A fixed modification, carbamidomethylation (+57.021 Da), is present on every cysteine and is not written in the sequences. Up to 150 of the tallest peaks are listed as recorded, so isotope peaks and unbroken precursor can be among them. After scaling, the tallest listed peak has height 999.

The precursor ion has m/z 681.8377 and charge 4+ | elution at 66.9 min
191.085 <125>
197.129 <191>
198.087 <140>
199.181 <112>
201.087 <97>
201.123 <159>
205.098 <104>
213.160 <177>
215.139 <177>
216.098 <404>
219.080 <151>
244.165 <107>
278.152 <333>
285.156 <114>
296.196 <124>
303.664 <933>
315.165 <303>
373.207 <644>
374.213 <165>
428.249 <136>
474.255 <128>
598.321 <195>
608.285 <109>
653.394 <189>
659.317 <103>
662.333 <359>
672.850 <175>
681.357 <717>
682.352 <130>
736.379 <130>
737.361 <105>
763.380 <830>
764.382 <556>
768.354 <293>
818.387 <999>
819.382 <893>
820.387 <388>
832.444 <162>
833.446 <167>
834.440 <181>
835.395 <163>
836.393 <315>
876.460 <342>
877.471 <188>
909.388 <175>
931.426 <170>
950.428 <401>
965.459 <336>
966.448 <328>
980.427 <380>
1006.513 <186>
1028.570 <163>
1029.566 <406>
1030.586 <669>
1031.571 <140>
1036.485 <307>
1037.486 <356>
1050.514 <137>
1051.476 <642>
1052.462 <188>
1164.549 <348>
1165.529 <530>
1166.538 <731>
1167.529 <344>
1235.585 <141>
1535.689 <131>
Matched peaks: y2 +MK = 278.15; y8 = 950.43; y9 +T = 1051.48; y10 +L = 1164.55; y11 +A = 1235.59; y14 +GNE = 1535.69; y14^2+ = 768.35; b2 +NT = 216.10; b3 +V = 315.17; b4 +I = 428.25; b2-H2O = 198.09
Leading candidate: NTVIIATSNAGFGNEALTGQEDKDMK 90%
PTMs: none
Elemental formula: C114H186N32O43S
Calculated mass: 2723.3072 Da
Error: +5.3 ppm
Bond coverage: 9 of 25
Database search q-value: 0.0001
Protein: ATP-dependent Clp protease ATP-binding subunit (IGS65_003420, A0AAX1K4C1)
Location: 560-585
Precursor neutral mass: 2723.322 Da
Stretches of unproven order: N1-T2, I5-F12, G13-E15, G19-D24, M25-K26
Another precursor seems to contribute: RNMTSLDFAEITTSTPEK/3 at m/z 681.00, with y3 = 373.21; y4 = 474.26; y6 = 662.33; y7 = 763.38; y8 = 876.46; b9 = 1036.49; b10 = 1165.53

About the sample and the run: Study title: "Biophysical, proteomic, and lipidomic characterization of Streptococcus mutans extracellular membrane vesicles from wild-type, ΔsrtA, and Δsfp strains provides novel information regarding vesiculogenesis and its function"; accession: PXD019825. Sample: Streptococcus mutans serotype C. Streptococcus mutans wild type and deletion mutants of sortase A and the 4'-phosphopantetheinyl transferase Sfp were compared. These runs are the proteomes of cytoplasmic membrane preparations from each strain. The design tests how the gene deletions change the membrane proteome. Experimental condition: material: cytoplasmic membrane; medium: Terleckyj defined medium; genotype: wild type. For digestion, trypsin was used. Instrument = Q Exactive HF.